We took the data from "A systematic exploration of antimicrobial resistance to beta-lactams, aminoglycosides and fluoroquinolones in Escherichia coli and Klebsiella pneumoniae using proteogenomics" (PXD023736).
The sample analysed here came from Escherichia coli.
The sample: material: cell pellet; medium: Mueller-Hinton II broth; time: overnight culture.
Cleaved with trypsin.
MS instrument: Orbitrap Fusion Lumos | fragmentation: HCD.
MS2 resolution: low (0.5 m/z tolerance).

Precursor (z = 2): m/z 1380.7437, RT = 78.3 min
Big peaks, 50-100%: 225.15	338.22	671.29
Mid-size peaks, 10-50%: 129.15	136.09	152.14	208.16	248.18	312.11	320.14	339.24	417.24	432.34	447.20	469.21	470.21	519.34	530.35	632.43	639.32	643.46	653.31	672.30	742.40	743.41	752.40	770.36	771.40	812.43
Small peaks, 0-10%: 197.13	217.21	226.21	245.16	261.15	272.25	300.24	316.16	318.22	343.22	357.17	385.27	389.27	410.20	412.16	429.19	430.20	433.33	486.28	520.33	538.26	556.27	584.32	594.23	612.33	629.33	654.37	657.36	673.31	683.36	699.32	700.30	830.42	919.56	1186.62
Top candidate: SHLMSDVPYGVLLSGGLDSSIISAITK
Chance of being right: 0.90
Other candidates: none
PTMs: none
Chemical formula: C122H202N30O40S
Theoretical neutral mass: 2759.4415 Da
Matched intensity: 60%
Protein: Asparagine synthetase B [glutamine-hydrolyzing] (asnB, P22106)
Protein positions: 222-248
Peak identities: b3 = 338.22; b2 = 225.15; b6 = 671.29; b7 = 770.36; b6 isotope = 672.30; y5 = 519.34; b4 = 469.21; b6-H2O = 653.31; b7 isotope = 771.40; y2 = 248.18; a7 = 742.40; Y immonium = 136.09; b7-H2O = 752.40; b3-H2O = 320.14; y6 = 632.43; y1-H2O = 129.15; y4 = 432.34; y5 isotope = 520.33; y9 = 919.56; b11 = 1186.62; b5 = 556.27; b6-H2O isotope = 654.37; b5-H2O = 538.26; y3-H2O = 343.22; a2 = 197.13